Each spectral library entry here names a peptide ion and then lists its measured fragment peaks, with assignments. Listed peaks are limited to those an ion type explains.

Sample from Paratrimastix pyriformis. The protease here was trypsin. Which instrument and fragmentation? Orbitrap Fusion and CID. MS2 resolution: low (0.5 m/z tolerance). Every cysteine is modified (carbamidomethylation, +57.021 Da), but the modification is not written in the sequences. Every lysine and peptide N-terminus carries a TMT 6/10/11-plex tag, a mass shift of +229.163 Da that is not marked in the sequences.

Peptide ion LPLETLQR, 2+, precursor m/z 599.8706
175.1 1 y1
286.3 2 y2-NH3
315.3 18 a1
343.3 39 b1
517.3 17 y4
518.3 1 y4 M+1
553.5 3 b3
591.0 9 parent-H2O(2+)
682.4 19 b4
765.6 2 b5-H2O
783.5 7 b5
856.5 100 y7
896.6 6 b6
1024.7 9 b7
Estimated probability: 99%